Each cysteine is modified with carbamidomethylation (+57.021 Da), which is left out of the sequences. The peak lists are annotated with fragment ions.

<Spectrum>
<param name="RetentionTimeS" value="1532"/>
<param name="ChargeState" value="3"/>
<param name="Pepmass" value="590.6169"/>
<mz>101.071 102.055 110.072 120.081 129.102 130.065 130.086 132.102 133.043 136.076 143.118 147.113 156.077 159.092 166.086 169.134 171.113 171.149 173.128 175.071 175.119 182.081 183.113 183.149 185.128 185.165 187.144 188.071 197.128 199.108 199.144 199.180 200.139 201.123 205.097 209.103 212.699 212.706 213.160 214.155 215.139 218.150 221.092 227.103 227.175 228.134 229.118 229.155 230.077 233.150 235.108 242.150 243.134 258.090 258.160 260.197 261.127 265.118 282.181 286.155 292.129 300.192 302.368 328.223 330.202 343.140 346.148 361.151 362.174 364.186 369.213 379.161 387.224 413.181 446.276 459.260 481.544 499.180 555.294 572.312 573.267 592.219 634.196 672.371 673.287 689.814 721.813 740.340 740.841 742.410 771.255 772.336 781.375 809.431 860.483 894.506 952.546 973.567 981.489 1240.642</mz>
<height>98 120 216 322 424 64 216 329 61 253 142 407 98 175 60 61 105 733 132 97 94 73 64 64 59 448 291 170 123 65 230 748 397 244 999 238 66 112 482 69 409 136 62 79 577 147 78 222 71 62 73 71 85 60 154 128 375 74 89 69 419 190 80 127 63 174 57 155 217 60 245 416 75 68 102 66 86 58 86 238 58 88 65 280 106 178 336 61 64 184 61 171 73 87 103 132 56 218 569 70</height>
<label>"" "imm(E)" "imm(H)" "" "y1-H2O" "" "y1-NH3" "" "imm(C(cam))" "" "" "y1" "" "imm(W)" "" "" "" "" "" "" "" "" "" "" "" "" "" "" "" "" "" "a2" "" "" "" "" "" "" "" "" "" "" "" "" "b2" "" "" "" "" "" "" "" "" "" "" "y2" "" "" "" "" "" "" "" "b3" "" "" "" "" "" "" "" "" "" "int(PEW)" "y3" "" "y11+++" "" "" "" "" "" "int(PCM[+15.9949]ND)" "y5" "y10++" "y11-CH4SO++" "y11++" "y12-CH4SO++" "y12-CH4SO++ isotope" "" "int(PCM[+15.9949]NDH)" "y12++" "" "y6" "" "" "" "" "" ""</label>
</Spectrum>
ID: ILTPCM[+15.9949]NDHPEWIK - 0.99
Modifications: oxidation on M6; Formula: C78H120N20O23S2; Theoretical neutral mass: 1768.8277 Da; Error: +0.7 ppm; Share of listed intensity explained: 27%; Taxon: Legionella pneumophila; Precursor neutral mass: 1768.829 Da; Peptide ends: one end was not made by the enzyme; Residues whose order the peaks leave open: C5-D8, P10-E11

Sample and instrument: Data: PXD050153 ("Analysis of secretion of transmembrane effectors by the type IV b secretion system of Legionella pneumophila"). Species sampled: Legionella pneumophila. Enzyme used for proteolysis: trypsin. Mass spectrometer Q Exactive, fragmentation HCD.